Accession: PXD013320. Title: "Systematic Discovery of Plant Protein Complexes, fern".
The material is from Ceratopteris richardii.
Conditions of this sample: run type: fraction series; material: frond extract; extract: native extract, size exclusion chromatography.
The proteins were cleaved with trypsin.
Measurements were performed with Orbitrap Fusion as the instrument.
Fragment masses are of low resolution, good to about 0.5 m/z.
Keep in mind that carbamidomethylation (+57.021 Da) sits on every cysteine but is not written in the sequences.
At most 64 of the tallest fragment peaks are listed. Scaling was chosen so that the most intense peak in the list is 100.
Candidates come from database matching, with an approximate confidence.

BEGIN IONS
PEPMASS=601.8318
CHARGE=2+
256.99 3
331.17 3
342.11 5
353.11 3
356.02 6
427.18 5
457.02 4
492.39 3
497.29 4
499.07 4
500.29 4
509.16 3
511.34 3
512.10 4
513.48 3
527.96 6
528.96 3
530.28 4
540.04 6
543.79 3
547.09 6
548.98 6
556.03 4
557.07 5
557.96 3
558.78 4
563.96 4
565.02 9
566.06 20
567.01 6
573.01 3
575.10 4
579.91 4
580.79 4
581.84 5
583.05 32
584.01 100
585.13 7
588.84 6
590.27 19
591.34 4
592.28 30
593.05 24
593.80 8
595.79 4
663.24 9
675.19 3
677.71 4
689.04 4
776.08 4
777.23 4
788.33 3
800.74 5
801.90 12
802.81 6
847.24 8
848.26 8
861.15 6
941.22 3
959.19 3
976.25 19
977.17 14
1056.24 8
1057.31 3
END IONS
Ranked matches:
1) ANAVALANALM(+15.99)K, firm
Formula: C51H91N15O16S; Monoisotopic mass: 1201.6489 Da; Share of listed intensity explained: 19%; Bonds covered: 7 of 11; Taxon: Ceratopteris richardii
Annotated peaks: 592.28 y5, 566.06 y11(2+), 663.24 y6, 847.24 y8, 1056.24 b11, 356.02 b4, 540.04 b6, 427.18 b5, 575.10 y5-17, 256.99 b3, 1057.31 b11 M+1